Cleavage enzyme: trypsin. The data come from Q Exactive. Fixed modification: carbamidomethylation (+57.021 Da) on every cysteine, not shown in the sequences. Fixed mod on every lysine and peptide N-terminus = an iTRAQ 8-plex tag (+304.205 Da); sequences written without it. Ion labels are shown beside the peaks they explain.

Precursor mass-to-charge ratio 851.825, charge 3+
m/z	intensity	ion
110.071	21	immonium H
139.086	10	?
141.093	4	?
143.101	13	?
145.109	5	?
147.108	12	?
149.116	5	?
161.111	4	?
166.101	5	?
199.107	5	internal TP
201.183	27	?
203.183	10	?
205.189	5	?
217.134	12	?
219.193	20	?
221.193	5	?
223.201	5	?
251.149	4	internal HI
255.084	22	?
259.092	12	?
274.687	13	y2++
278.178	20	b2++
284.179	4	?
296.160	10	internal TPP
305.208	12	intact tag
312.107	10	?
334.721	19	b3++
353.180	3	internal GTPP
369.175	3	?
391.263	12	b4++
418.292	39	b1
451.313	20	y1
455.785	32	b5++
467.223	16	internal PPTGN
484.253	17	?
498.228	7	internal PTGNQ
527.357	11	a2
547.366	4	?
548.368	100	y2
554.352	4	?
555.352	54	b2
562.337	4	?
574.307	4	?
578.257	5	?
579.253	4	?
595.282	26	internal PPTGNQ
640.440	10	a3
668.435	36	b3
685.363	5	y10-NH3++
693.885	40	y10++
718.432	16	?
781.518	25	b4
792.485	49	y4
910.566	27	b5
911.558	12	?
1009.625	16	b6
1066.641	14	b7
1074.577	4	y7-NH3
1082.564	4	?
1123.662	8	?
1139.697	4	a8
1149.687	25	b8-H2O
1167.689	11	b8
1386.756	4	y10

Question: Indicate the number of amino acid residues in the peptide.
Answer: Peptide length = 18 residues.

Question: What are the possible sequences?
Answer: LHIIEVGTPPTGNQPFPK (very high)

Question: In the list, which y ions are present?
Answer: y1, y2, y4 and y10.

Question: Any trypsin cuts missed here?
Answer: No, none.

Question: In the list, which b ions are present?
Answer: b1, b2, b3, b4, b5, b6, b7 and b8.